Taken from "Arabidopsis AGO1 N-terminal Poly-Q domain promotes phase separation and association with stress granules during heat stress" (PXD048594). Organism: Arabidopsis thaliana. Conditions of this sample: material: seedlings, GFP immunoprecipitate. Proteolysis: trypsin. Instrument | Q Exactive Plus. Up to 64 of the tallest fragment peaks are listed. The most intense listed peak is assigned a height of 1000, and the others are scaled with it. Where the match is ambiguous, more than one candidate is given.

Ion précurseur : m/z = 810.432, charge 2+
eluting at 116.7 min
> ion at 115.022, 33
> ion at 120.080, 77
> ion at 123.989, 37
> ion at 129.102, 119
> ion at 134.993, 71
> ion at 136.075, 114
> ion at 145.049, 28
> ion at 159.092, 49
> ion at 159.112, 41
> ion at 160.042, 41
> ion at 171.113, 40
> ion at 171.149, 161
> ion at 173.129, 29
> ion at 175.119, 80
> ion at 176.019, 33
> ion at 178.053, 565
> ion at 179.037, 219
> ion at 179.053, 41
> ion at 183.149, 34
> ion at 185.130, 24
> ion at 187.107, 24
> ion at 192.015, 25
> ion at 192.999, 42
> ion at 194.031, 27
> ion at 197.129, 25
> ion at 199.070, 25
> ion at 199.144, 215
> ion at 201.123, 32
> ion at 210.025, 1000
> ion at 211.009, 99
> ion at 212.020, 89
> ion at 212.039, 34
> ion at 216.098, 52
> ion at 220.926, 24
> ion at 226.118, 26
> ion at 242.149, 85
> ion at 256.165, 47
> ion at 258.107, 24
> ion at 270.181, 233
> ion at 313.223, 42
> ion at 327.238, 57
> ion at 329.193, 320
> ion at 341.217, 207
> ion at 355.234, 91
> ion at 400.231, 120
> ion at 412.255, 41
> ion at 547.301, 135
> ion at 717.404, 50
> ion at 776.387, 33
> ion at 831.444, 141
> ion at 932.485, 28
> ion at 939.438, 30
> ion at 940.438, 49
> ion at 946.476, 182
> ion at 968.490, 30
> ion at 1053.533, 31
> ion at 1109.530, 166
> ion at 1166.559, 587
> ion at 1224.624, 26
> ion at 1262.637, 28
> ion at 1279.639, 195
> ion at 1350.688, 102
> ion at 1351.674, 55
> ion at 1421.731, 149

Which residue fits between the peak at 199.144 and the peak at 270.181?
Observed difference: 71.037. Matching residue: alanine (A). Residue mass: 71.037.

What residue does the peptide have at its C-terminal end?
Residue: arginine (R).

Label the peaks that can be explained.
175.119	y1 +R
329.193	y3 +PG
400.231	y4 +A
547.301	y5 +F
717.404	y7 +GI
831.444	y8 +N
946.476	y9 +D
1109.530	y10 +Y
1166.559	y11 +G
1279.639	y12 +L
1350.688	y13 +A
1421.731	y14 +A
199.144	b2 +VV
270.181	b3 +A
341.217	b4 +A
171.149	a2
313.223	a4
171.113	internal-VA
185.130	internal-AL
226.118	internal-APG
242.149	internal-VAA
256.165	internal-AAL
355.234	internal-VAAL
120.080	imm F
136.075	imm Y

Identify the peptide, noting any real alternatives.
VVAALGYDNGIFAPGR (confident)

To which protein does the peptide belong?
Beta-glucosidase 43 (BGLU43, Q9LV34), residues 197 to 212; it is shared, with other genes numbering 7.

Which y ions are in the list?
y1, y3, y4, y5, y7, y8, y9, y10, y11, y12, y13 and y14.

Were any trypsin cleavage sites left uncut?
Zero.

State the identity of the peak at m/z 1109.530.
What appears at m/z 1109.530 is y10, namely the last 10 residues (YDNGIFAPGR), charge 1+.